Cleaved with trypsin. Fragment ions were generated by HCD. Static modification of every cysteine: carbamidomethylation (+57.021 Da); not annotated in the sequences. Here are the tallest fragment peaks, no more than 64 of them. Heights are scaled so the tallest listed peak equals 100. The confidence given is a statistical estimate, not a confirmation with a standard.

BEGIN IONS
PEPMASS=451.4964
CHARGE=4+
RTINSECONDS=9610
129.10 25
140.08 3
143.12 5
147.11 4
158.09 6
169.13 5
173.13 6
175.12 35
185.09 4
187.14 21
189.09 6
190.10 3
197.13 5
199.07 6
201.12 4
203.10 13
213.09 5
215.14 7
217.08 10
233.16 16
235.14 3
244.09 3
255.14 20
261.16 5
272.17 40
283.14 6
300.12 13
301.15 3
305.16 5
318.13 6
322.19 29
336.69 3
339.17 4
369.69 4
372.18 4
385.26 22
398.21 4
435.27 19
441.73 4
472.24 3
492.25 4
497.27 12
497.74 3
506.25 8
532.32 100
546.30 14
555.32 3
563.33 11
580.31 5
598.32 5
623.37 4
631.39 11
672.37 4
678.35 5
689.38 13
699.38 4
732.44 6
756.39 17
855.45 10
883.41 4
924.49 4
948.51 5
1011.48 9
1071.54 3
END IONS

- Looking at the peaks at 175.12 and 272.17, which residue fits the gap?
  Gap 97.05: proline (P), residue mass 97.05.

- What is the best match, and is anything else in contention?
  N(deam)GKPVTTGVSETVFLPR (prob. 99%)

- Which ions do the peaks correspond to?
  158.09 = y1-NH3, 169.13 = internal PV-CO, 173.13 = internal VT-CO, 175.12 = y1, 185.09 = internal TT-H2O, 189.09 = internal SE-CO, 197.13 = internal PV, 199.07 = internal SE-H2O, 201.12 = internal VT, 203.10 = internal TT, 217.08 = internal SE, 233.16 = internal FL-CO, 255.14 = y2-NH3, 261.16 = internal FL, 272.17 = y2, 283.14 = b3-H2O, 300.12 = internal SET-H2O, 301.15 = b3, 318.13 = internal SET, 369.69 = b8-H2O²⁺, 385.26 = y3, 398.21 = b4, 497.27 = b5, 532.32 = y4, 555.32 = internal PVTTGV, 580.31 = b6-H2O, 598.32 = b6, 631.39 = y5, 699.38 = b7, 732.44 = y6, 756.39 = b8, 855.45 = b9, 924.49 = b10-H2O, 948.51 = y8, 1071.54 = b11